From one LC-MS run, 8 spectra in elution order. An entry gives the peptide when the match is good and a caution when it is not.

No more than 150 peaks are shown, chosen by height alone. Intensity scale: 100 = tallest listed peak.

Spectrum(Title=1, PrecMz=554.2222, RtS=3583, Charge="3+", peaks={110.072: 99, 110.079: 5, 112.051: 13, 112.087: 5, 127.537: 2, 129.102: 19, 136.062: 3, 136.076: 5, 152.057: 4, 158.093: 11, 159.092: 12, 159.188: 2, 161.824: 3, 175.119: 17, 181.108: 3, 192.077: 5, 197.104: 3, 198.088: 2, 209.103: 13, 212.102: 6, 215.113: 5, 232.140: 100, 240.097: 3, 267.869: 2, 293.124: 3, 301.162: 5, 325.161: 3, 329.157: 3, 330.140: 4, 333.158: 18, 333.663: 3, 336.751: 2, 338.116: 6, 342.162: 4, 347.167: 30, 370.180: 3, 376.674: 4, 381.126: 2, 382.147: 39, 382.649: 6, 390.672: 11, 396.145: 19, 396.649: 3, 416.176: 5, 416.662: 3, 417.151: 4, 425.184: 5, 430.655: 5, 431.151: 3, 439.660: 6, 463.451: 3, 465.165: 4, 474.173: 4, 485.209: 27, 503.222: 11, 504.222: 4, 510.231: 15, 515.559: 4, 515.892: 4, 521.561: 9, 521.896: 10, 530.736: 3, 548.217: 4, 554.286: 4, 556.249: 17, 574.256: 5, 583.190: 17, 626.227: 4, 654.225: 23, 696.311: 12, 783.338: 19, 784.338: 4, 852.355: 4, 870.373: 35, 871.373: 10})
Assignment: GRSS[Phospho]DAHSSWYN[Deamidated]GR
Conf.: 80%
Assigned peaks: 232.14 -> y_2, 110.07 -> H immonium, 870.37 -> y_7, 347.17 -> y_3, 485.21 -> b_5-H3PO4, 654.23 -> b_6, 396.15 -> b_7++, 783.34 -> y_6, 583.19 -> b_5, 175.12 -> y_1, 556.25 -> b_6-H3PO4, 510.23 -> y_4, 209.10 -> int AH, 159.09 -> W immonium, 696.31 -> y_5, 158.09 -> y_1-NH3, 390.67 -> b_8-H3PO4++, 871.37 -> y_7 13C, 521.90 -> prec-H3PO4+++ 13C, 521.56 -> prec-H3PO4+++, 439.66 -> b_8++, 430.66 -> b_8-H2O++, 301.16 -> b_3, 215.11 -> y_2-NH3, 136.08 -> Y immonium, 112.09 -> R-NH3 immonium, 784.34 -> y_6 13C, 626.23 -> a_6, 474.17 -> b_9-H2O++, 330.14 -> y_3-NH3, 548.22 -> prec-H2O+++, 530.74 -> y_9-H2O++, 396.65 -> b_7++ 13C, 370.18 -> b_4-H3PO4, 197.10 -> b_2-NH3, 431.15 -> b_8-NH3++, 181.11 -> int AH-CO, 329.16 -> y_3-H2O

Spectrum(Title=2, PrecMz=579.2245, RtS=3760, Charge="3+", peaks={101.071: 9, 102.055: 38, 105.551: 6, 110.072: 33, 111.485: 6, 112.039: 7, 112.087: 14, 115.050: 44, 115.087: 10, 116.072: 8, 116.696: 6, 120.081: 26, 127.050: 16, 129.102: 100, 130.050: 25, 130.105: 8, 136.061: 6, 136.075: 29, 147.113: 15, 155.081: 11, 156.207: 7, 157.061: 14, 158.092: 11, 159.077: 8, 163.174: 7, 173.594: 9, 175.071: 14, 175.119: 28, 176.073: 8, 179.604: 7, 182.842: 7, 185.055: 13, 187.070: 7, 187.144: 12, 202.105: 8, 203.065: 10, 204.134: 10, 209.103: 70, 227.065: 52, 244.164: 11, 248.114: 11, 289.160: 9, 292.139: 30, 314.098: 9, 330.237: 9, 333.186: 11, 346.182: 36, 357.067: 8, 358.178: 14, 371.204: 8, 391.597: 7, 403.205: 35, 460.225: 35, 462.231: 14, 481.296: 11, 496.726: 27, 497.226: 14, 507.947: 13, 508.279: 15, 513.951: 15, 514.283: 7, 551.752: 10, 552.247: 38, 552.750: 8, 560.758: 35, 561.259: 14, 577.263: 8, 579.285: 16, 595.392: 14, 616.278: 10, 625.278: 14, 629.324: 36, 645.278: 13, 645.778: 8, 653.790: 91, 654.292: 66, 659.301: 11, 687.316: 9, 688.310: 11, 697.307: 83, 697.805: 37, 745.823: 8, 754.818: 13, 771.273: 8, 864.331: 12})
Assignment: KMS[Phospho]GADTVGDDDEASR with an M+2 precursor
Conf.: 35%
Other possibilities: KMSGADT[Phospho]VGDDDEASR with an M+2 precursor, probability 30%
The peaks do not settle the modification site.
Assigned peaks (best match): 102.06 -> E immonium, 175.12 -> y_1, 112.09 -> R-NH3 immonium, 462.23 -> y_4, 864.33 -> y_8, 333.19 -> y_3, 158.09 -> y_1-NH3, 577.26 -> y_5, 771.27 -> b_7

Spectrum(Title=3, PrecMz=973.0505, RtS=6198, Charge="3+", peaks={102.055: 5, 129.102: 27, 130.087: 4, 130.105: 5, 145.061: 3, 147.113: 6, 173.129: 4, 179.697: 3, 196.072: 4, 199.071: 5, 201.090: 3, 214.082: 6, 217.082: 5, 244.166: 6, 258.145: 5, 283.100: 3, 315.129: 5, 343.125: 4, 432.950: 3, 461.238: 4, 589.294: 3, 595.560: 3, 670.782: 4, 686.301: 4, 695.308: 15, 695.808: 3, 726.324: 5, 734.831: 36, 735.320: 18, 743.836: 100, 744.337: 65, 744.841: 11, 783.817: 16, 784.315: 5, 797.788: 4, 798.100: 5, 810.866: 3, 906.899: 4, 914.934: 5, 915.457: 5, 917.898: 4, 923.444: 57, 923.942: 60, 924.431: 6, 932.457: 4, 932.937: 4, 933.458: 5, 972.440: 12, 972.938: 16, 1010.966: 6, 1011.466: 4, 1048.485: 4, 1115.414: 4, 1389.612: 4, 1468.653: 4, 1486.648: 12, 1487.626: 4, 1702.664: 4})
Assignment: GSS[Phospho]EQAESDNMDVPPEDDSKEGAGEQK with an M+1 precursor
Conf.: 40%
Other possibilities: GSSEQAES[Phospho]DNMDVPPEDDSKEGAGEQK with an M+1 precursor, probability 35%; GS[Phospho]SEQAESDNMDVPPEDDSKEGAGEQK with an M+1 precursor, probability 5%
The peaks do not settle the modification site.
Assigned peaks (best match): 743.84 -> y_14++, 744.34 -> y_14++ 13C, 734.83 -> y_14-H2O++, 129.10 -> y_1-H2O, 735.32 -> y_14-NH3++, 695.31 -> y_13++, 1486.65 -> y_14, 744.84 -> y_14++ 13C2, 147.11 -> y_1, 214.08 -> b_3-H3PO4, 933.46 -> y_9, 130.11 -> y_1-H2O 13C, 915.46 -> y_9-H2O, 217.08 -> int ES, 315.13 -> int GEQ, 102.06 -> E immonium, 258.15 -> y_2-NH3, 199.07 -> int ES-H2O, 1468.65 -> y_14-H2O, 130.09 -> y_1-NH3, 1389.61 -> y_13, 686.30 -> y_13-H2O++, 343.13 -> b_4-H3PO4, 461.24 -> y_4, 1048.49 -> y_10, 695.81 -> y_13++ 13C, 145.06 -> b_2, 589.29 -> y_6

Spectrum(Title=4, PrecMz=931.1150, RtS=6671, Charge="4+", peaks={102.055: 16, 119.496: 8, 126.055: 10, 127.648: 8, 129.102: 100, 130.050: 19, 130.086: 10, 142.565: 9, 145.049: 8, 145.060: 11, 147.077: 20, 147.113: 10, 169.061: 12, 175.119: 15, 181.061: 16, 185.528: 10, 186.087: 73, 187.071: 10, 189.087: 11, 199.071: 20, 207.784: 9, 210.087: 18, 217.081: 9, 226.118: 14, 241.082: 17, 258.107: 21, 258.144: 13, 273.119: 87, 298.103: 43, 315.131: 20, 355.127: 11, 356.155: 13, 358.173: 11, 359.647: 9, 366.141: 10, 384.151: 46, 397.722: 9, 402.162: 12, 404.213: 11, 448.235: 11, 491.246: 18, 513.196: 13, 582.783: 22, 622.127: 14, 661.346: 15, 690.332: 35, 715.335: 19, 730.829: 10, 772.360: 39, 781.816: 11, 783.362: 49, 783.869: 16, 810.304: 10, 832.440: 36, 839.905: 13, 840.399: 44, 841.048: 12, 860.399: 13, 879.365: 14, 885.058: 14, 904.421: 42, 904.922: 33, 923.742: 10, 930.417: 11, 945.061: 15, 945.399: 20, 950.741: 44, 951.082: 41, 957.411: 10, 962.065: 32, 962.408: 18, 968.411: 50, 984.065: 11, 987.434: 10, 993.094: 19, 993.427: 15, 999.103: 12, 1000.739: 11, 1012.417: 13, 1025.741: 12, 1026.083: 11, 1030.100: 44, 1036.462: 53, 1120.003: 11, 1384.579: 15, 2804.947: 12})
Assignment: ESGQEGSTDNDDS[Phospho]S[Phospho]SEKELGETNKGSC[Carbamidomethyl]AGLSQEK with an M+1 precursor
Conf.: 10%
Other possibilities: ESGQEGSTDNDDS[Phospho]SS[Phospho]EKELGETNKGSC[Carbamidomethyl]AGLSQEK with an M+1 precursor, probability 10%; ESGQEGSTDNDDSS[Phospho]S[Phospho]EKELGETNKGSC[Carbamidomethyl]AGLSQEK with an M+1 precursor, probability 10%; ESGQEGS[Phospho]TDNDDS[Phospho]SSEKELGETNKGSC[Carbamidomethyl]AGLSQEK with an M+1 precursor, probability 10%
The peaks do not settle the modification site.
Assigned peaks (best match): 129.10 -> y_1-H2O, 273.12 -> int SGQ, 1036.46 -> y_10, 783.36 -> y_15++, 384.15 -> b_4-H2O, 904.42 -> y_17++, 690.33 -> y_13++, 904.92 -> y_17++ 13C, 582.78 -> y_11++, 315.13 -> int GQE, 199.07 -> b_2-H2O, 491.25 -> y_4, 783.87 -> y_15++ 13C, 102.06 -> a_1, 661.35 -> y_6, 839.91 -> y_16++, 513.20 -> b_5-H2O, 258.14 -> y_2-H2O, 402.16 -> b_4, 404.21 -> y_3, 189.09 -> a_2, 130.09 -> y_1-NH3, 147.11 -> y_1, 217.08 -> b_2

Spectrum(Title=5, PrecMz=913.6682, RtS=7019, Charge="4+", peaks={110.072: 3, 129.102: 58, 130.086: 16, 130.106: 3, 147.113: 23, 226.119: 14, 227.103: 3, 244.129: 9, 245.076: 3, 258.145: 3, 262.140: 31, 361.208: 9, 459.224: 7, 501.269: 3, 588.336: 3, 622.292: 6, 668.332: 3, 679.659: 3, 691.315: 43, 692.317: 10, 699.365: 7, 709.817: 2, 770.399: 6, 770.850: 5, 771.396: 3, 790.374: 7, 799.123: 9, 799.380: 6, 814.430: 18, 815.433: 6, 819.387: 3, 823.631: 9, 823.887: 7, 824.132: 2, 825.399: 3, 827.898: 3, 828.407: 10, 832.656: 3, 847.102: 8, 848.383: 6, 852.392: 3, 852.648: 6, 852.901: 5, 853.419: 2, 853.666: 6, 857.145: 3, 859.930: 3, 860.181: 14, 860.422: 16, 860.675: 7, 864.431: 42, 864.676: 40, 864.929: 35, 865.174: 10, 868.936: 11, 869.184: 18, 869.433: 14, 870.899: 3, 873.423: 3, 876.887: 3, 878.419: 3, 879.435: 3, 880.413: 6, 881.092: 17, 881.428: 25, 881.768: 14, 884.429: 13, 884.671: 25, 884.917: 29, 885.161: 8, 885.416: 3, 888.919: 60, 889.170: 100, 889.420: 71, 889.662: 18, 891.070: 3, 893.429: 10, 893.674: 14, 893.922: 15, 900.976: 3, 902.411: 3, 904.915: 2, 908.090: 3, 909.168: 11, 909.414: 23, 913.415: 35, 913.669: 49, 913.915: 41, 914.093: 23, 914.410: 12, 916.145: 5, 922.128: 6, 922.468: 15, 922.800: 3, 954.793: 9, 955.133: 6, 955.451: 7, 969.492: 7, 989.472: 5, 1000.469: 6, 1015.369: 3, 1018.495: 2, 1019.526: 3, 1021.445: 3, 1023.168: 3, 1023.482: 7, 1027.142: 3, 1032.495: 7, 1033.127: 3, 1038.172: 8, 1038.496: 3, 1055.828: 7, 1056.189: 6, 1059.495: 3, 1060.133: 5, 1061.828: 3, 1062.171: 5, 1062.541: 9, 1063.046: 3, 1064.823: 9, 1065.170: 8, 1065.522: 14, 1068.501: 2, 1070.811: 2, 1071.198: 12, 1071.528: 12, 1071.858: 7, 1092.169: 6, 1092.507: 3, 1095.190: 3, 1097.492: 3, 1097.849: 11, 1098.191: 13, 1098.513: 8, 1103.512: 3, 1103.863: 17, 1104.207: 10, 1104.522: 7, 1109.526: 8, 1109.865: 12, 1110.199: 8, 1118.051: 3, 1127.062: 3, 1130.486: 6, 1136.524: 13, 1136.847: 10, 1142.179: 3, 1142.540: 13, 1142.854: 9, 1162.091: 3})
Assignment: TSNRYS[Phospho]PESQAQSVHHQRPGSRVS[Phospho]PENLVDK with an M+1 precursor
Conf.: 55%
Other possibilities: TSNRYS[Phospho]PESQAQSVHHQRPGS[Phospho]RVSPENLVDK with an M+1 precursor, probability 15%; TSNRYS[Phospho]PESQAQS[Phospho]VHHQRPGSRVSPENLVDK with an M+1 precursor, probability 5%
The peaks do not settle the modification site.
Assigned peaks (best match): 889.17 -> prec-H3PO4++++ 13C, 889.42 -> prec-H3PO4++++ 13C2, 888.92 -> prec-H3PO4++++, 129.10 -> y_1-H2O, 913.67 -> prec++++ 13C, 691.32 -> b_6-H3PO4, 913.92 -> prec++++ 13C2, 913.42 -> prec++++, 262.14 -> y_2, 147.11 -> y_1, 909.41 -> prec-NH3++++ 13C, 814.43 -> y_7, 130.09 -> y_1-NH3, 909.17 -> prec-NH3++++, 692.32 -> b_6-H3PO4 13C, 244.13 -> y_2-H2O, 361.21 -> y_3, 954.79 -> y_25+++, 1062.54 -> y_19-H3PO4++, 1064.82 -> y_27+++, 699.37 -> y_6-H2O, 459.22 -> b_4, 969.49 -> y_17-H3PO4++, 955.13 -> y_25+++ 13C, 622.29 -> b_5, 815.43 -> y_7 13C, 1063.05 -> y_19-H3PO4++ 13C, 879.44 -> y_23+++, 1162.09 -> y_21-H3PO4++, 130.11 -> y_1-H2O 13C, 110.07 -> H immonium, 588.34 -> y_5, 1097.49 -> b_28+++, 900.98 -> y_16-H3PO4++, 709.82 -> b_13-H3PO4++, 1018.50 -> y_17++

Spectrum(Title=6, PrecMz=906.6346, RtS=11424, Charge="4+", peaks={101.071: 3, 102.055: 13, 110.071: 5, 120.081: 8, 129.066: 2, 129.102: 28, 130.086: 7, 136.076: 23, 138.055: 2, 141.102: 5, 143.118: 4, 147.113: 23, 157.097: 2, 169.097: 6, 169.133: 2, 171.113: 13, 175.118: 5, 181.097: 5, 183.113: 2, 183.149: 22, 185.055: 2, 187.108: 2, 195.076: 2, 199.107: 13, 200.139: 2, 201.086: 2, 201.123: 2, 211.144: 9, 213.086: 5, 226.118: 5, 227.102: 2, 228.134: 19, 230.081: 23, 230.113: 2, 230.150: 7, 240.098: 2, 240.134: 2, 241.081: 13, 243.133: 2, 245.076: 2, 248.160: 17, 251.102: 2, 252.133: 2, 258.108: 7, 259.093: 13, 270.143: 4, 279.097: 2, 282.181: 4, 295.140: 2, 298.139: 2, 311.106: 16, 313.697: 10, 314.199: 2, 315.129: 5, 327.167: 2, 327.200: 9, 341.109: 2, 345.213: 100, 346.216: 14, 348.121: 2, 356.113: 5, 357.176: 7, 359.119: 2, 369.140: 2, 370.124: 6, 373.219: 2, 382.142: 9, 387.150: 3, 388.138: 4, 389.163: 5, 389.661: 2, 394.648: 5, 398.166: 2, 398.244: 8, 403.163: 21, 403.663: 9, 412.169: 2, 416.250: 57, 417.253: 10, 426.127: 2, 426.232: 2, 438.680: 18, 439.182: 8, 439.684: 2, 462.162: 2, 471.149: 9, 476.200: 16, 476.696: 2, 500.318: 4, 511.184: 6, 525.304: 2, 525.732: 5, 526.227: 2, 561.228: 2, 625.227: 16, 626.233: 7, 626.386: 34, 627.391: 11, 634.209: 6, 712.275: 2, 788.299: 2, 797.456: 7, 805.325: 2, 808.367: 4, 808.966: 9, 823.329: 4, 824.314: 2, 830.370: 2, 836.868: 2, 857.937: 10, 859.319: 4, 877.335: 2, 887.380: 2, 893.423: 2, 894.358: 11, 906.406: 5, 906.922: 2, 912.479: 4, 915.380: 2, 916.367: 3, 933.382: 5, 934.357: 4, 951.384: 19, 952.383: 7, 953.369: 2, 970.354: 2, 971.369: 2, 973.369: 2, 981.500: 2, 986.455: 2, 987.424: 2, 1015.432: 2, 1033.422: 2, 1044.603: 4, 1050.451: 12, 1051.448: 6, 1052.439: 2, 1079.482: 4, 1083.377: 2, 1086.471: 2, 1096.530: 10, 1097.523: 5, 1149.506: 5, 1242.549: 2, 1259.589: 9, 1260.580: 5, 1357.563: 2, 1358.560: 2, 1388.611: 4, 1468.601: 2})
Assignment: YM[Oxidation]AENPTAGVVQEEEEDNLEYDS[Phospho]DGNPIAPTK with an M+2 precursor
Conf.: 85%
Other possibilities: YM[Oxidation]AENPTAGVVQEEEEDN[Deamidated]LEYDS[Phospho]DGNPIAPTK with an M+1 precursor, probability 10%
The 1 Da shift has two readings: isotope or deamidation.
Assigned peaks (best match): 345.21 -> y_3, 416.25 -> y_4, 626.39 -> y_6, 129.10 -> y_1-H2O, 136.08 -> Y immonium, 147.11 -> y_1, 183.15 -> int PI-CO, 228.13 -> int VQ, 951.38 -> b_9, 248.16 -> y_2, 311.11 -> b_2, 625.23 -> b_5, 346.22 -> y_3 13C, 259.09 -> int EE, 102.06 -> E immonium, 171.11 -> int PT-CO, 199.11 -> int PT, 241.08 -> int EE-H2O, 1050.45 -> b_10, 894.36 -> b_8, 627.39 -> y_6 13C, 313.70 -> y_6++, 417.25 -> y_4 13C, 1096.53 -> y_11-H3PO4, 211.14 -> int PI, 382.14 -> b_3, 327.20 -> y_3-H2O, 797.46 -> y_8, 626.23 -> b_5 13C, 258.11 -> int QE, 952.38 -> b_9 13C, 230.15 -> y_2-H2O, 130.09 -> y_1-NH3, 357.18 -> int VQE, 511.18 -> b_4, 169.10 -> int AP, 370.12 -> int EEE-H2O, 1051.45 -> b_10 13C, 933.38 -> b_9-H2O, 181.10 -> int PT-H2O, 315.13 -> int AEN, 141.10 -> int AP-CO, 823.33 -> b_7, 388.14 -> int EEE, 1079.48 -> y_10, 282.18 -> int PIA, 934.36 -> b_9-NH3, 270.14 -> int PTA, 1388.61 -> b_13-H2O, 912.48 -> y_9, 101.07 -> Q immonium, 387.15 -> int QEE, 805.33 -> b_7-H2O, 359.12 -> int EDN, 877.34 -> b_8-NH3, 245.08 -> int ED, 1358.56 -> y_12 13C, 200.14 -> int VQ-CO, 981.50 -> y_10-H3PO4, 129.07 -> int AG, 230.11 -> int TAG, 243.13 -> int LE, 462.16 -> int M[Oxidation]AEN, 1033.42 -> b_10-NH3, 561.23 -> b_5-CH4SO, 426.23 -> int PTAGV, 157.10 -> int GV, 240.10 -> int QE-H2O, 830.37 -> b_8-CH4SO, 1468.60 -> y_13-H2O, 1357.56 -> y_12, 348.12 -> int M[Oxidation]AE, 341.11 -> int EDN-H2O, 252.13 -> int PTA-H2O, 201.09 -> int AE, 986.46 -> b_10-CH4SO, 525.30 -> int PTAGVV, 251.10 -> int YD-CO, 279.10 -> int YD, 369.14 -> int QEE-H2O, 314.20 -> y_6++ 13C, 327.17 -> int PTAG

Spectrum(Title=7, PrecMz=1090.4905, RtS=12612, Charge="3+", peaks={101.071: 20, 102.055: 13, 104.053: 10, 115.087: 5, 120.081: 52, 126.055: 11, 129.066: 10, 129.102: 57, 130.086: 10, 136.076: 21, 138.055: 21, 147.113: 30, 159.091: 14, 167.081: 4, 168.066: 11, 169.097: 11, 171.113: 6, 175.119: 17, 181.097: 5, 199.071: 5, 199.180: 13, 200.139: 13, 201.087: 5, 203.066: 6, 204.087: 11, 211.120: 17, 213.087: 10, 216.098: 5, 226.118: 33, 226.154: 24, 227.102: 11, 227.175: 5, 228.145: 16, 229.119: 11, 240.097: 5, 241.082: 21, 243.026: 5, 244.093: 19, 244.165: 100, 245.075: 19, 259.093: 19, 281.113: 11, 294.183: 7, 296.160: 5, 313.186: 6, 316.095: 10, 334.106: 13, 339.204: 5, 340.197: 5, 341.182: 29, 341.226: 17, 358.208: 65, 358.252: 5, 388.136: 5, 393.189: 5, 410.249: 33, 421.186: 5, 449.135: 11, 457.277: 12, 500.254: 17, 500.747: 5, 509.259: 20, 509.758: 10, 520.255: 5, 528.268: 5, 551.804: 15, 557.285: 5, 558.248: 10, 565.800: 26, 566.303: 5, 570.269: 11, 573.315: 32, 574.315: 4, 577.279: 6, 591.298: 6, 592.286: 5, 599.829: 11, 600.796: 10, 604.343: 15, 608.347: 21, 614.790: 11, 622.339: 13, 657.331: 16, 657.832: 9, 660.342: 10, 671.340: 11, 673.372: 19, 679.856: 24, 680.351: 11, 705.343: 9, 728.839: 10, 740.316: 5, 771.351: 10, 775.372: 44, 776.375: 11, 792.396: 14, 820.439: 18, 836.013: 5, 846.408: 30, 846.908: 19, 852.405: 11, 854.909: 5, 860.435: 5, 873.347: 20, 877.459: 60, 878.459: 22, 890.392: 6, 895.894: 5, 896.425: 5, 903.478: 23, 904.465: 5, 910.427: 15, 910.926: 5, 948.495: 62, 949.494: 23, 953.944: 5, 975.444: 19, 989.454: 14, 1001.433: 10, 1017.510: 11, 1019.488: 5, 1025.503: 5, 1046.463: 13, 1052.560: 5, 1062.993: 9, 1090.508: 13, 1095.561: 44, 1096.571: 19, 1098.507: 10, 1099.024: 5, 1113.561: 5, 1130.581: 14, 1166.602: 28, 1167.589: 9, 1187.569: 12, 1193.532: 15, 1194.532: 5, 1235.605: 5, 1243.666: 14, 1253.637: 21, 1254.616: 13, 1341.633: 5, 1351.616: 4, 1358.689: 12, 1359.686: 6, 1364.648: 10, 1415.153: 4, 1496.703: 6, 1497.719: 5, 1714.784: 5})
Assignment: ARLS[Phospho]YSDKNLIDSMDQSAFAGFS[Phospho]FVNPK with an M+1 precursor
Conf.: 90%
Other possibilities: ARLSYS[Phospho]DKNLIDSMDQSAFAGFS[Phospho]FVNPK with an M+1 precursor, probability 10%
The peaks do not settle the modification site.
Assigned peaks (best match): 244.17 -> y_2, 358.21 -> y_3, 948.50 -> y_9-H3PO4, 877.46 -> y_8-H3PO4, 129.10 -> y_1-H2O, 120.08 -> F immonium, 775.37 -> b_7-H3PO4, 1095.56 -> y_10-H3PO4, 410.25 -> b_4-H3PO4, 573.32 -> b_5-H3PO4, 846.41 -> b_15-H3PO4++, 147.11 -> y_1, 341.18 -> y_3-NH3, 1166.60 -> y_11-H3PO4, 565.80 -> b_10-H3PO4++, 226.15 -> y_2-H2O, 679.86 -> b_12-H3PO4++, 949.49 -> y_9-H3PO4 13C, 903.48 -> b_8-H3PO4, 878.46 -> y_8-H3PO4 13C, 1253.64 -> y_12-H3PO4, 136.08 -> Y immonium, 509.26 -> b_9-H3PO4++, 873.35 -> b_7, 101.07 -> Q immonium, 846.91 -> b_15-H3PO4++ 13C, 1096.57 -> y_10-H3PO4 13C, 673.37 -> y_6-H3PO4, 244.09 -> int DQ, 975.44 -> y_8, 820.44 -> y_7-H3PO4, 211.12 -> b_2-NH3, 341.23 -> b_3, 228.15 -> b_2, 1193.53 -> y_10, 910.43 -> b_16-H3PO4++, 604.34 -> y_5, 1243.67 -> b_11-H3PO4, 1130.58 -> b_10-H3PO4, 989.45 -> b_18-H3PO4++, 622.34 -> b_11-H3PO4++, 1046.46 -> y_9, 199.18 -> int LI-CO, 334.11 -> int DSM, 1358.69 -> b_12-H3PO4, 457.28 -> y_4, 776.38 -> b_7-H3PO4 13C, 680.35 -> b_12-H3PO4++ 13C, 229.12 -> int ID, 1017.51 -> b_9-H3PO4, 449.14 -> int DSMD, 614.79 -> b_10++, 671.34 -> b_11++, 771.35 -> y_6, 130.09 -> y_1-NH3, 558.25 -> b_9++, 509.76 -> b_9-H3PO4++ 13C, 1098.51 -> b_20-H3PO4++, 1001.43 -> b_8, 660.34 -> b_6-H3PO4, 316.10 -> int DSM-H2O, 104.05 -> M immonium, 728.84 -> b_12++, 129.07 -> int AG, 1062.99 -> b_19-H3PO4++, 1496.70 -> y_14-H3PO4, 1359.69 -> b_12-H3PO4 13C, 203.07 -> int SD, 1341.63 -> b_11, 340.20 -> y_3-H2O, 216.10 -> int QS, 1714.78 -> y_16-H3PO4, 227.18 -> int LI, 910.93 -> b_16-H3PO4++ 13C, 1194.53 -> y_10 13C, 566.30 -> b_10-H3PO4++ 13C, 1497.72 -> y_14-H3PO4 13C, 740.32 -> b_6-H2O, 953.94 -> b_17-H3PO4++, 574.32 -> b_5-H3PO4 13C, 1351.62 -> y_12

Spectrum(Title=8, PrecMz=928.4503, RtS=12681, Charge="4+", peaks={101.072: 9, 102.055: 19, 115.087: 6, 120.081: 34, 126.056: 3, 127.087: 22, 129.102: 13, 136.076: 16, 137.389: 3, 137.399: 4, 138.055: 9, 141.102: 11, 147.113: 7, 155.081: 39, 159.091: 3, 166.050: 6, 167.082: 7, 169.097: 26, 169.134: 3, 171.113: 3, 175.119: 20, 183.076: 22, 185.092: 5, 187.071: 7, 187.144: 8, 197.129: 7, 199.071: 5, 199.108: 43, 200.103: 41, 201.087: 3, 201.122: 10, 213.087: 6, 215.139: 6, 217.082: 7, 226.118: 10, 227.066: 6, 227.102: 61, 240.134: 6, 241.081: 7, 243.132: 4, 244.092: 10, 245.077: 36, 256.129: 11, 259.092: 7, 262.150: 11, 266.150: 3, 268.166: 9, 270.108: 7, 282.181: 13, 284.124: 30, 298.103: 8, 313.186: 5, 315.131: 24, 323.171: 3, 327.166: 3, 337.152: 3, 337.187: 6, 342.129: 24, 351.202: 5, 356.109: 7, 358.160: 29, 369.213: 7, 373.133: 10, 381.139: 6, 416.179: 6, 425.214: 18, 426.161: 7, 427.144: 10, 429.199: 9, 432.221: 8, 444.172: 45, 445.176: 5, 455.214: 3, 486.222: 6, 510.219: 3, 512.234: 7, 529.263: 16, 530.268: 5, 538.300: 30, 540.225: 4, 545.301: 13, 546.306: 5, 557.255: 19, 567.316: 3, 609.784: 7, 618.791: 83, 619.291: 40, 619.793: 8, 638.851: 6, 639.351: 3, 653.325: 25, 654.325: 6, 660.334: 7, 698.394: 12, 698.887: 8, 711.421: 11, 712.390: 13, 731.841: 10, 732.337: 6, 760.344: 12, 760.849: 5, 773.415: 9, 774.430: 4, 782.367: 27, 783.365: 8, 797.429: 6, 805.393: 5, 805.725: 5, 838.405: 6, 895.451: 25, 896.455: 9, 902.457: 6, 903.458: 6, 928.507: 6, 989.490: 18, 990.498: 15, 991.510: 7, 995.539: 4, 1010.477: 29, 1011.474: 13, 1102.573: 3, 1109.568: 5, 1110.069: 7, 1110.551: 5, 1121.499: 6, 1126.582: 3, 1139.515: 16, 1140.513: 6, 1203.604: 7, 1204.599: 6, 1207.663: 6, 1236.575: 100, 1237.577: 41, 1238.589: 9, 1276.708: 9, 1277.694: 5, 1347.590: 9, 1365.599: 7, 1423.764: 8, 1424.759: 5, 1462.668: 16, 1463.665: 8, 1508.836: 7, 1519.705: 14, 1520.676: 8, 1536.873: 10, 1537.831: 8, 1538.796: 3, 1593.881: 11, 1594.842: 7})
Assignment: AQDEIPALS[Phospho]VSRPQTGLSFLGPEPEDLEDLYSR with an M+1 precursor
Conf.: 50%
Other possibilities: AQDEIPALSVS[Phospho]RPQTGLSFLGPEPEDLEDLYSR with an M+1 precursor, probability 20%; AQDEIPALSVSRPQTGLS[Phospho]FLGPEPEDLEDLYSR with an M+1 precursor, probability 15%; AQDEIPALSVSRPQT[Phospho]GLSFLGPEPEDLEDLYSR with an M+1 precursor, probability 10%
The peaks do not settle the modification site.
Assigned peaks (best match): 1236.58 -> y_10, 618.79 -> y_10++, 227.10 -> int PE, 444.17 -> b_4, 199.11 -> int PE-CO, 1237.58 -> y_10 13C, 200.10 -> b_2, 619.29 -> y_10++ 13C, 155.08 -> int GP, 245.08 -> int DE, 120.08 -> F immonium, 284.12 -> int GPE, 538.30 -> y_4, 358.16 -> int DEI, 1010.48 -> y_8, 782.37 -> y_6, 169.10 -> int PA, 653.33 -> y_5, 895.45 -> y_7, 342.13 -> int PED, 315.13 -> b_3, 183.08 -> b_2-NH3, 127.09 -> int GP-CO, 175.12 -> y_1, 102.06 -> E immonium, 557.26 -> b_5, 425.21 -> y_3, 1139.52 -> y_9, 529.26 -> a_5, 1462.67 -> y_12, 136.08 -> Y immonium, 1519.71 -> y_13, 1011.47 -> y_8 13C, 282.18 -> int IPA, 760.34 -> y_13++, 141.10 -> int PA-CO, 262.15 -> y_2, 226.12 -> int PQ, 201.12 -> int LS, 244.09 -> int QD, 373.13 -> int QDE, 427.14 -> b_4-NH3, 731.84 -> y_12++, 101.07 -> Q immonium, 896.46 -> y_7 13C, 1238.59 -> y_10 13C2, 268.17 -> int LGP, 1347.59 -> y_11-H2O, 783.37 -> y_6 13C, 619.79 -> y_10++ 13C2, 1463.67 -> y_12 13C, 298.10 -> b_3-NH3, 426.16 -> b_4-H2O, 217.08 -> int DE-CO, 609.78 -> y_10-H2O++, 654.33 -> y_5 13C, 416.18 -> a_4, 1140.51 -> y_9 13C, 486.22 -> int QDEI, 732.34 -> y_12++ 13C, 215.14 -> int EI-CO, 227.07 -> int DE-H2O, 902.46 -> y_24+++, 1121.50 -> y_9-H2O, 445.18 -> b_4 13C, 760.85 -> y_13++ 13C, 530.27 -> a_5 13C, 540.23 -> b_5-NH3, 243.13 -> int EI, 171.11 -> int GL, 455.21 -> int DEIP, 327.17 -> y_5++

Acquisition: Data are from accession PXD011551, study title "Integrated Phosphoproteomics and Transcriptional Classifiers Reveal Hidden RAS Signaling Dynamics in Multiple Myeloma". The sample originates from Homo sapiens. Sample details: health: multiple myeloma; strain: AMO-1; extract: phosphopeptide enrichment (Fe3+-IMAC). The protease used was trypsin. Acquisition: HCD on Q Exactive Plus.